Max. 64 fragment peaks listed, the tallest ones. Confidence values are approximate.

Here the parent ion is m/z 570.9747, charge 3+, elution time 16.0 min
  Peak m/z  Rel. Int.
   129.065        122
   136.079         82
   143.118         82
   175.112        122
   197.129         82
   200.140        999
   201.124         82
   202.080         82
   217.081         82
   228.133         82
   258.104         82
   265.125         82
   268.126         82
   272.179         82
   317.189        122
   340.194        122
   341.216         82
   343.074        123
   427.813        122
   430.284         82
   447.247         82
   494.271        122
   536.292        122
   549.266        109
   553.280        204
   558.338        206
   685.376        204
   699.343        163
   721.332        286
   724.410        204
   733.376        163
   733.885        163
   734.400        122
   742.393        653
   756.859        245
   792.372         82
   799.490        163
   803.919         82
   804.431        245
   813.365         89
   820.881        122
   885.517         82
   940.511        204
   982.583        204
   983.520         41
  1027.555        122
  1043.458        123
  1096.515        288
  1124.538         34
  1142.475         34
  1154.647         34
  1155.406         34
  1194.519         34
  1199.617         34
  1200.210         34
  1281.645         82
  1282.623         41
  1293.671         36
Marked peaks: y_3 +AAR (317.189), y_4 +L (430.284), y_5 +Q (558.338), y_8 +VDL (885.517), y_9 +P (982.583), y_13++ (685.376), y_14++ +N (742.393), b_2 +NI (228.133), b_12 (1281.645), b_14++ +LA (733.376), y_14-NH3++ (733.885), a_2 (200.140)
Best match: NINSGDKPVDLQLAAR (99%)
Modifications: none
Molecular formula: C72H123N23O25
Error: -2.2 ppm

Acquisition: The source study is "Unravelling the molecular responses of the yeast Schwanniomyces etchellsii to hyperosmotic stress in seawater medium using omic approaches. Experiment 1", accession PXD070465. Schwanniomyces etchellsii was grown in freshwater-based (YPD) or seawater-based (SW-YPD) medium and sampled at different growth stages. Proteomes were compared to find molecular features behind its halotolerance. Sample conditions: organism: Schwanniomyces etchellsii; strain: CECT 11406; material: yeast cells. enzyme=trypsin. Acquisition instrument: TripleTOF 6600+.